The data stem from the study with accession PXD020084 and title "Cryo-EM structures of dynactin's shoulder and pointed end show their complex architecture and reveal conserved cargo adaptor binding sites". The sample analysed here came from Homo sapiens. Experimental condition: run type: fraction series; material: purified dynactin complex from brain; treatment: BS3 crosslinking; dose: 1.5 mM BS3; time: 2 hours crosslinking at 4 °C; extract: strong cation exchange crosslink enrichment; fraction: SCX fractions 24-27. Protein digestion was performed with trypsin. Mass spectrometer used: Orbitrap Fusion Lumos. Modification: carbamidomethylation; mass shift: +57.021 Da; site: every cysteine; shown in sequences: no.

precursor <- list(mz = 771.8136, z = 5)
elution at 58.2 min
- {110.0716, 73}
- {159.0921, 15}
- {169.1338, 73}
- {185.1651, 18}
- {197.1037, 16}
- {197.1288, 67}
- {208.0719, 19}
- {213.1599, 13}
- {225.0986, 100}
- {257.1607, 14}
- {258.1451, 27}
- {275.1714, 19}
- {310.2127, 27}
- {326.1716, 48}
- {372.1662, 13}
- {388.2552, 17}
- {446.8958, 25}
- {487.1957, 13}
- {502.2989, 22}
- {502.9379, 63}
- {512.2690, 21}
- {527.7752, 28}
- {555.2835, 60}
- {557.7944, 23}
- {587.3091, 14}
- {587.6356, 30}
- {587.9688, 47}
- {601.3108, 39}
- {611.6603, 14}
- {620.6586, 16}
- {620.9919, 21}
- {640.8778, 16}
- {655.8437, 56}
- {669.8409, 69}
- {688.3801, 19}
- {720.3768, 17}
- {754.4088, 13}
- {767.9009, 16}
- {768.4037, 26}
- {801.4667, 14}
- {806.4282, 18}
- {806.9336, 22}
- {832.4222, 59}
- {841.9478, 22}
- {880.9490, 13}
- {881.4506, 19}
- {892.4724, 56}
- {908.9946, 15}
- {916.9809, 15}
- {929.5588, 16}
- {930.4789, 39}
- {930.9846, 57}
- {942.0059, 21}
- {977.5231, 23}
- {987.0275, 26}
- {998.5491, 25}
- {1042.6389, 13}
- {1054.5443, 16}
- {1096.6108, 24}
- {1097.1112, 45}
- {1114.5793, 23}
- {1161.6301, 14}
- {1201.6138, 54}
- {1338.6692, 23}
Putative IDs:
1. SHFDGVRALAFHPVEPVLVTASEDHTLKLWNLQK, probability 99%
Modifications: none
Theoretical neutral mass: 3854.0268 Da
Matched intensity: 84%
Bond coverage: 23 of 33
Protein match: Striatin-3 (STRN3, Q13033)
Protein's organism: Homo sapiens
Measured neutral mass: 3854.032 Da
Order not fixed by the main ion series: G5-A10, P13-V14, S22-D24, H25-T26, Q33-K34
Ions assigned:
immonium H	110.0716
immonium W	159.0921
int PV-CO	169.1338
int VL-CO	185.1651
a2	197.1037
int PV	197.1288
int VL	213.1599
b2	225.0986
y2-H2O	257.1607
y2-NH3	258.1451
y2	275.1714
int PVL	310.2127
int PVE	326.1716
b3	372.1662
y3	388.2552
b12(3+)	446.8958
b4	487.1957
y4	502.2989
b14(3+)	512.2690
b10(2+)	527.7752
b15(3+)	555.2835
b16(3+)	587.6356
b16(3+) M+1	587.9688
b11(2+)	601.3108
b17(3+)	620.6586
b17(3+) M+1	620.9919
y10(2+)	640.8778
b12(2+)	669.8409
y5	688.3801
y33(5+)	754.4088
b14(2+)	767.9009
parent-NH3(5+)	768.4037
y6	801.4667
y13(2+)	806.4282
y13(2+) M+1	806.9336
b15(2+)	832.4222
y14(2+)	841.9478
b16(2+)	880.9490
b16(2+) M+1	881.4506
y15(2+)	892.4724
y7	929.5588
b17(2+)	930.4789
b17(2+) M+1	930.9846
y16(2+)	942.0059
b18(2+)	987.0275
y17(2+)	998.5491
y8	1042.6389
b10	1054.5443
y19(2+)	1096.6108
y19(2+) M+1	1097.1112
b11	1201.6138
b12	1338.6692